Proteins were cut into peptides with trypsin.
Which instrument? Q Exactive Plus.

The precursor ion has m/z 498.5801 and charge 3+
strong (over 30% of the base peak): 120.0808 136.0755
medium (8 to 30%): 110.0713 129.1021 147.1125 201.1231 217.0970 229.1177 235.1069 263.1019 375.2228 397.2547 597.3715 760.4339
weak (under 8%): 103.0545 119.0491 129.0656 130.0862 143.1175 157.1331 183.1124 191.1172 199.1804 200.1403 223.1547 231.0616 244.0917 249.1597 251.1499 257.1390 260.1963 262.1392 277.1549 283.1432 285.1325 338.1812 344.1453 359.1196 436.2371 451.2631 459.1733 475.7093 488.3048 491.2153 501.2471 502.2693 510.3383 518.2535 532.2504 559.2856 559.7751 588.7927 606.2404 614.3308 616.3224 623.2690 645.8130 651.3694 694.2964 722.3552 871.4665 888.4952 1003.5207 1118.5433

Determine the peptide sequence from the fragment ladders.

The neutral mass of the precursor (m/z 498.5801, 3+) is 1492.718 Da.

The y-ion series, read from the C-terminus, with a start of 19.018 (water plus a proton):
y1 147.1125: +128.0947 = K
y2 260.1963: +113.0838 = L/I
y3 397.2547: +137.0584 = H
y4 510.3383: +113.0836 = L/I
y5 597.3715: +87.0332 = S
y6 760.4339: +163.0624 = Y
y7 888.4952: +128.0613 = Q
y8 1003.5207: +115.0255 = D
y9 1118.5433: +115.0226 = D
Subtracting the last y ion from MH+: 375.18 = an unread stretch

b ladder (N-terminus first), start = proton (1.007):
b2 263.1019: +262.0946 = a mass that would fit D + F, or M + M
b4 491.2153: +228.1134 = a mass that would fit D + L/I, or E + V
b5 606.2404: +115.0251 = D

Between the cleavages of b 263.1019 and y 1118.5433, by the precursor mass: 113.09 = L/I

Result: [262.0946 Da]LDDQYSLHLK, incomplete where a mass is shown. Leu and Ile weigh the same, so both are written L.

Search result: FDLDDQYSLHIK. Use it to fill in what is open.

262.0946 Da is FD, whose residues add up to 262.095.
Calculated mass 1492.720 Da; observed 1492.718 Da.

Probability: 0.99
Labelled peaks:
110.0713  immonium H
120.0808  immonium F
129.1021  y1-18
130.0862  y1-17
136.0755  immonium Y
147.1125  y1
183.1124  internal-SL-18
201.1231  internal-SL
223.1547  internal-LH-28
229.1177  internal-DL
231.0616  internal-DD
235.1069  a2
244.0917  internal-DQ
251.1499  internal-LH
260.1963  y2
263.1019  b2
338.1812  internal-SLH
344.1453  internal-DLD
359.1196  internal-DDQ
397.2547  y3
436.2371  y7-17^2+
451.2631  internal-SLHI
459.1733  internal-DLDD
491.2153  b4
501.2471  internal-YSLH
510.3383  y4
559.7751  y9^2+
597.3715  y5
606.2404  b5
616.3224  y10^2+
760.4339  y6
871.4665  y7-17
888.4952  y7
1003.5207  y8
1118.5433  y9